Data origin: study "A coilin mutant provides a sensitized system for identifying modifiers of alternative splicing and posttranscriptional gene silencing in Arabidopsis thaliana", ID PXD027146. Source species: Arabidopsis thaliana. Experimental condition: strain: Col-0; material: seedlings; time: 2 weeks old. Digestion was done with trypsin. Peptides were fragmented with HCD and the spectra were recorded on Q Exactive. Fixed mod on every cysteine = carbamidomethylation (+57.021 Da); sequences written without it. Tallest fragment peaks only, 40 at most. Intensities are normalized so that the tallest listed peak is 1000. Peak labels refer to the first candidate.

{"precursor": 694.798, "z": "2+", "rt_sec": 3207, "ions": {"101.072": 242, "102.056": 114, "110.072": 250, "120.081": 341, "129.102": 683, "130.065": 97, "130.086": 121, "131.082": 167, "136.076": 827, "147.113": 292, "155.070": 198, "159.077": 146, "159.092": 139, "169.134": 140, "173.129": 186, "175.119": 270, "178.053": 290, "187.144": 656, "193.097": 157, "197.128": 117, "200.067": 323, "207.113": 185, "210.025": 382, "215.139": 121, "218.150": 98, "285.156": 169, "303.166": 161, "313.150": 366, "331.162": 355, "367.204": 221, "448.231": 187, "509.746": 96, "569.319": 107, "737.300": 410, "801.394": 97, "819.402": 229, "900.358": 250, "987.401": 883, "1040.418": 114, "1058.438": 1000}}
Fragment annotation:
  1058.438 y8
  987.401 y7
  136.076 imm Y
  737.300 y5
  313.150 b3-H2O
  331.162 b3
  200.067 b2-H2O
  175.119 y1
  448.231 y3
  131.082 internal AS-CO
  303.166 a3
  159.077 internal AS
  159.092 imm W
  1040.418 y8-H2O
  102.056 imm E
Candidate: (+43.01)-SSIASYCESWR
Match probability: 85%
Alternative assignments: nothing close
PTMs: carbamylation on the N-terminus; Elemental formula: C58H85N17O21S; Matched intensity: 49%; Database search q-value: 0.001